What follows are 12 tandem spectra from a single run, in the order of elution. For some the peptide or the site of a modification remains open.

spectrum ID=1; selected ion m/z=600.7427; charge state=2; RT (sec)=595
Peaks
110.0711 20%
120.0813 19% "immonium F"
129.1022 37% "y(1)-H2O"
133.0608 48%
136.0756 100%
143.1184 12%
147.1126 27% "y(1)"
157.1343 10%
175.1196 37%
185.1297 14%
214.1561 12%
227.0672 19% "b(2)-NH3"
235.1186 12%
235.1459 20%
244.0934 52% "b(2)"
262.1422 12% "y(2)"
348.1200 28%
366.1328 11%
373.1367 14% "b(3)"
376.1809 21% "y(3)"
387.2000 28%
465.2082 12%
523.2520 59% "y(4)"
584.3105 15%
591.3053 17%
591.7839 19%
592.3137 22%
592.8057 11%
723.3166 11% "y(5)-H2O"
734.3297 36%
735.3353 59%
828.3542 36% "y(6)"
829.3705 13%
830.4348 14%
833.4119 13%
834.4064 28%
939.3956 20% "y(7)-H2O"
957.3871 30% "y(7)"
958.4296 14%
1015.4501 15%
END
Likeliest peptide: DQESW(diox)FNDK (very likely)
Mods: dioxidation on W5

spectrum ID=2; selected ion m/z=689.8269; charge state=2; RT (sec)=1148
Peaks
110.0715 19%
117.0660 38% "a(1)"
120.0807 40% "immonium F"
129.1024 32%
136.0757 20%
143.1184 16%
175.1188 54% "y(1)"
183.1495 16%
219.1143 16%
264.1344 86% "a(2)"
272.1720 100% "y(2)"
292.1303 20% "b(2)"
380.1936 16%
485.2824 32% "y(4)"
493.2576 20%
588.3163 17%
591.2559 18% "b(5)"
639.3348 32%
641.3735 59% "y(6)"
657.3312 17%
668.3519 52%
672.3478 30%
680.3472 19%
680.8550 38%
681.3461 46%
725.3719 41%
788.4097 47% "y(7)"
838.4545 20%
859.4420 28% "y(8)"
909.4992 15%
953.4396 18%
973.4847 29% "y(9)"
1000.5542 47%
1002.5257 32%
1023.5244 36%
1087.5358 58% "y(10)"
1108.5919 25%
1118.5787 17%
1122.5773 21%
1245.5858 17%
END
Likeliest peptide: (cam)-SFNNAM(ox)GVNVPR (toss-up)

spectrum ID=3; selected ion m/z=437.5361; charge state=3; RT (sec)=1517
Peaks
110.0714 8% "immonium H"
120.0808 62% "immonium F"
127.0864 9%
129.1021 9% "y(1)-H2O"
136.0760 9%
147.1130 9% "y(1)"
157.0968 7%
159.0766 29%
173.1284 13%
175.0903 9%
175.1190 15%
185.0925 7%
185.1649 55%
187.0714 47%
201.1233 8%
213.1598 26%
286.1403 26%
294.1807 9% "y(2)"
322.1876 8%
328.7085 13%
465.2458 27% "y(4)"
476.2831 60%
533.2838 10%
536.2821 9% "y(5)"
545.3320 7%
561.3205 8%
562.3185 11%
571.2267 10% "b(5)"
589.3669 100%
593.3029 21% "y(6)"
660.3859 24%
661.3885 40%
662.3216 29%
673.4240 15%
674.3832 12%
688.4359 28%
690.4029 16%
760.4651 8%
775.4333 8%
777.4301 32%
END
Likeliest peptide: N(deam)NHFGFGAGNFK (toss-up) or NN(deam)HFGFGAGNFK (toss-up)
These differ only in where the modification sits.

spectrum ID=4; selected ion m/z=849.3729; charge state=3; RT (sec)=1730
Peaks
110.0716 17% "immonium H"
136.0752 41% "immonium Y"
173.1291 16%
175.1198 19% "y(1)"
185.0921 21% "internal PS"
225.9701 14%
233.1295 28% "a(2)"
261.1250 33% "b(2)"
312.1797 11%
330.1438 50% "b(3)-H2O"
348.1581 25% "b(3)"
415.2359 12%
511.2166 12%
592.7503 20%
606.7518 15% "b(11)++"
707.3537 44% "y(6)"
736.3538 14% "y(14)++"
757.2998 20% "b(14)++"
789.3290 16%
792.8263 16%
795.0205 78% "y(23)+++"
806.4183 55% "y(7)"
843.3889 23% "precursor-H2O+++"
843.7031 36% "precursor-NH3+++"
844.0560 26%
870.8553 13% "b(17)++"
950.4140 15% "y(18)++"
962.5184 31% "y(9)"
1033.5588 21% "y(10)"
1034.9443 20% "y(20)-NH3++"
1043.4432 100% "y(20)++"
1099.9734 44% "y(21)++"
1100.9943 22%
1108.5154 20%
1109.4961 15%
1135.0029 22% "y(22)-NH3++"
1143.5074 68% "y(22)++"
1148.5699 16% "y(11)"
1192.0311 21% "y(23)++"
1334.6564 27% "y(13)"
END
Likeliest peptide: YPSIGENN(-nh3)C(cam)GHGEDAGVVC(cam)SATIR (long shot) or YPSIGEN(-nh3)NC(cam)GHGEDAGVVC(cam)SATIR (long shot)
These differ only in where the modification sits.

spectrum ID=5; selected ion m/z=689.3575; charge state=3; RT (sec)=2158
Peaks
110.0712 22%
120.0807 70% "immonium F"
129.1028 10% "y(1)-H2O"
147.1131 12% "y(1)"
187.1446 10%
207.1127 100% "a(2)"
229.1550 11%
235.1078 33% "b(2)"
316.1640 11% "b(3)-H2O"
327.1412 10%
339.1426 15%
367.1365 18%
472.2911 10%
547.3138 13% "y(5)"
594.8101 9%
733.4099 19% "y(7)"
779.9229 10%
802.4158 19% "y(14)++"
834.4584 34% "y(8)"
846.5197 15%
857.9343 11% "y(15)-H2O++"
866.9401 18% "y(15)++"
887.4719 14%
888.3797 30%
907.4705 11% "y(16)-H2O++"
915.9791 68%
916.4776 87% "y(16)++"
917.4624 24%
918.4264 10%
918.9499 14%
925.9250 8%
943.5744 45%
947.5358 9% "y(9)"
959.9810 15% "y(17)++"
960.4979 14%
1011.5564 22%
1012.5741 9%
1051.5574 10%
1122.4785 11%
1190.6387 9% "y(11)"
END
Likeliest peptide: FSVENNK(cam)DQLTSVSEALK (long shot)

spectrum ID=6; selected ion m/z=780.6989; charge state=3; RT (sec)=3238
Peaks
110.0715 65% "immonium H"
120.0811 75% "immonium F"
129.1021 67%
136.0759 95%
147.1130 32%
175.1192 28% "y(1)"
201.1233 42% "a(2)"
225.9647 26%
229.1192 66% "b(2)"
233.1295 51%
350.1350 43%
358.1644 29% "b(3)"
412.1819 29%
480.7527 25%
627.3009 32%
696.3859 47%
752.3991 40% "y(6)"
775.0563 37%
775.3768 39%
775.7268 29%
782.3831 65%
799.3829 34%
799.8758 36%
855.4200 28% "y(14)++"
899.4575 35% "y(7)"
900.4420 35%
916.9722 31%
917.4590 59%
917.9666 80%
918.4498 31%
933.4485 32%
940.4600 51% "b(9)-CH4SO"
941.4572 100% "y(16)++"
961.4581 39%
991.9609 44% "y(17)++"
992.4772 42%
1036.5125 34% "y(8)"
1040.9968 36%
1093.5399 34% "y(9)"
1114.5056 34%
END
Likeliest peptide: LDETGN(deam)LM(ox)INEGHFFSETIR (likely) or LDETGNLM(ox)IN(deam)EGHFFSETIR (long shot)
These differ only in where the modification sits.

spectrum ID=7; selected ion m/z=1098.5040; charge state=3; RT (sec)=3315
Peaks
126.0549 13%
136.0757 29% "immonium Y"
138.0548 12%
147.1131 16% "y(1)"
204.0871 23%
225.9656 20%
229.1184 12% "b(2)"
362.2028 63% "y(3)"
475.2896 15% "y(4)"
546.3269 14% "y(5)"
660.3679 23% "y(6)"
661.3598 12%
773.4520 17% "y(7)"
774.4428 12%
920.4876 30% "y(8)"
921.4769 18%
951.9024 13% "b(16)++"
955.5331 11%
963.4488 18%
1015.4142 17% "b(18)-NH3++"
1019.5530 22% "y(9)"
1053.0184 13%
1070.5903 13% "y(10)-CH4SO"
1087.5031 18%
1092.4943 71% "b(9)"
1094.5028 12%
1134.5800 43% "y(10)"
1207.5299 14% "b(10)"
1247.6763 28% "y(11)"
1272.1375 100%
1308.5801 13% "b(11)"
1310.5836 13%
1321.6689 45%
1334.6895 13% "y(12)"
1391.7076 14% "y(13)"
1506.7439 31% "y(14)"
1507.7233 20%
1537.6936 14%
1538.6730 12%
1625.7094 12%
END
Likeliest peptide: LDPVHQSWEDTNDSYN(deam)GSLDVM(ox)LNAISQK (very likely)
Mods: deamidation on N16 and oxidation on M22

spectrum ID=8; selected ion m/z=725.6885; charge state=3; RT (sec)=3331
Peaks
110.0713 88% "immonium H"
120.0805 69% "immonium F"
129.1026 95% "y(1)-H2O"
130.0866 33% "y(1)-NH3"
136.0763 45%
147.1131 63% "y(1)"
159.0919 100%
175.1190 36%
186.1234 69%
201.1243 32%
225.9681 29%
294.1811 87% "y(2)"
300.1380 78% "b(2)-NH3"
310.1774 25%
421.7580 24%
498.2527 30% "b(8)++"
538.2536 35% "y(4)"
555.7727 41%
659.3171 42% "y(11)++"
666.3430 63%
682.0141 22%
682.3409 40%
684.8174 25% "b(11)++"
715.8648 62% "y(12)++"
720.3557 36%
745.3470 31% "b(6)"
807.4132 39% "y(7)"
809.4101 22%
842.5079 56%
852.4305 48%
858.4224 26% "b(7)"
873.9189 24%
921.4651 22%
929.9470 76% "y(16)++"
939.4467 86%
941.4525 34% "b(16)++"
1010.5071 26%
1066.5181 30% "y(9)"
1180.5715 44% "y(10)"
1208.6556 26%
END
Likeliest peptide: (cam)-MKLEADLHNMQGLVEDFK (long shot) or MK(cam)LEADLHNMQGLVEDFK (long shot) or M(cam)KLEADLHNMQGLVEDFK (long shot)
These differ only in where the modification sits.

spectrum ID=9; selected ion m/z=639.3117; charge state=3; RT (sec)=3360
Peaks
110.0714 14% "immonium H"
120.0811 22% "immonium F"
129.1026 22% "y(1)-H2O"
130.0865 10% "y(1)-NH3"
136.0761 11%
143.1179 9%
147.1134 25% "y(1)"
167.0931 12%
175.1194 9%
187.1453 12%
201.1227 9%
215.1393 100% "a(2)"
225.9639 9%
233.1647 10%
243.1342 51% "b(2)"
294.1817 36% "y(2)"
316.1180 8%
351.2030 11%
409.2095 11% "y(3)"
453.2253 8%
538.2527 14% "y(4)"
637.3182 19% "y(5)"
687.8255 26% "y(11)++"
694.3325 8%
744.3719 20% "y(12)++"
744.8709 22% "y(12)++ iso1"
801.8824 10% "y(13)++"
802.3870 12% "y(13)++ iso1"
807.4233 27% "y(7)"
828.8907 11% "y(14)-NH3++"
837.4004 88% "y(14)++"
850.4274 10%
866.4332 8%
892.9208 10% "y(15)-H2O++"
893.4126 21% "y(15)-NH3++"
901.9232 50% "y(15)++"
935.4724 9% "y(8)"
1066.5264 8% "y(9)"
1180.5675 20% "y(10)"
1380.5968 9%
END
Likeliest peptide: LEADLH(cam)NMQGLVEDFK (very likely)
Mods: carbamidomethylation on H6

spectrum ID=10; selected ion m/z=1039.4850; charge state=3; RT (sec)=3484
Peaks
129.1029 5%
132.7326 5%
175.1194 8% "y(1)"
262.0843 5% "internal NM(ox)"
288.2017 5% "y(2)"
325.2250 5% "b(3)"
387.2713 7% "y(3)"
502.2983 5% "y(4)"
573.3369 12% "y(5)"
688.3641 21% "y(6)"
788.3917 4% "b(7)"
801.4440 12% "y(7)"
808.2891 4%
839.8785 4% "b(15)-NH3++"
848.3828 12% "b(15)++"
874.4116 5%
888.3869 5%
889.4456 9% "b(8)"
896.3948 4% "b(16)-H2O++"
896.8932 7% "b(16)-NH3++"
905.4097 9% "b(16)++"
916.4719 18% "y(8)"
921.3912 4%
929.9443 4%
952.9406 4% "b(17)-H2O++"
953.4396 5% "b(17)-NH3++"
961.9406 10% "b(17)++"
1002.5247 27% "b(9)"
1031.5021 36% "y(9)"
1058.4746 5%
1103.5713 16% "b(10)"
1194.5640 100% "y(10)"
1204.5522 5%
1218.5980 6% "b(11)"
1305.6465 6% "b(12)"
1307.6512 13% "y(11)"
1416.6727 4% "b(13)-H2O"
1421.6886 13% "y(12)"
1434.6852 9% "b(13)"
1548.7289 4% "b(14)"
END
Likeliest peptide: KPVFSNDTITN(deam)SENM(ox)NIYDDIDADVLR (near certain)
Mods: deamidation on N11 and oxidation on M15

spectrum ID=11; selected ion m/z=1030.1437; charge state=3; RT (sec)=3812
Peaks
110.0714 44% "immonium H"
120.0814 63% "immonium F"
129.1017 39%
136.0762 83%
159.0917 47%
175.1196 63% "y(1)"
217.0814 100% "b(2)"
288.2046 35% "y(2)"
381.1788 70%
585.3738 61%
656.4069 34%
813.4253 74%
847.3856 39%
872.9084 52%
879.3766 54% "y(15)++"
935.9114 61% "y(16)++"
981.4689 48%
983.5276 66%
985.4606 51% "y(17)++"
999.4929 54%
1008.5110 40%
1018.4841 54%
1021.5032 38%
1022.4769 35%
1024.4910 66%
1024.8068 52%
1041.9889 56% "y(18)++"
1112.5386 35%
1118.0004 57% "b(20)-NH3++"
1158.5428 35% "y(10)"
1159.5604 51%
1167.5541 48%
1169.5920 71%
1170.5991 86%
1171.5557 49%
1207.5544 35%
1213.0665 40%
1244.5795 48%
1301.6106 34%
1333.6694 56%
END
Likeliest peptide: SELTGNFEQLVIAM(ox)MM(diox)SPSHFDASELR (long shot) or SELTGNFEQLVIAMM(ox)M(diox)SPSHFDASELR (long shot) or SELTGNFEQLVIAM(ox)M(diox)MSPSHFDASELR (long shot)
These differ only in where the modification sits.

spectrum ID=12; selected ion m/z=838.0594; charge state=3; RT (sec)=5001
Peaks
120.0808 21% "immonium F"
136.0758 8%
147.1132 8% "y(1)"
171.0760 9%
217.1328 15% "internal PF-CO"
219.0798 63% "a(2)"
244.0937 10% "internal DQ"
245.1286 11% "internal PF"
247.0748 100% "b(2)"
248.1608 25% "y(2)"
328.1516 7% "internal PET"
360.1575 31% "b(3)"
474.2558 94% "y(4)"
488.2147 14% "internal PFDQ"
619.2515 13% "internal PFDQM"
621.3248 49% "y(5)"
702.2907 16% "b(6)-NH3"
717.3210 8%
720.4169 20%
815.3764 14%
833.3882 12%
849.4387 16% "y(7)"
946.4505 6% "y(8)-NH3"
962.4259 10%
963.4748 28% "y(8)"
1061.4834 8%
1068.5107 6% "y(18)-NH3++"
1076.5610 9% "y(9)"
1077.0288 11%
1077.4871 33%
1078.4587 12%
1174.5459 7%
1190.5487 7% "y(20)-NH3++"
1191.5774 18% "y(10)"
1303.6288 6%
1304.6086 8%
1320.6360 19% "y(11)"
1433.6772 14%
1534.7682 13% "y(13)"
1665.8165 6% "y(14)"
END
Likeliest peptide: N(deam)MIPFDQMTIEDLNEVFPETK (very likely)
Mods: deamidation on N1

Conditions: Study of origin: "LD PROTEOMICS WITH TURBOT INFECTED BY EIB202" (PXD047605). The sample is from Scophthalmus maximus. Recorded for this sample: material: liver lipid droplets; time: 48 hours post-injection; treatment: PBS injection (control). Digested with trypsin. Instrument and fragmentation method: Q Exactive HF, HCD.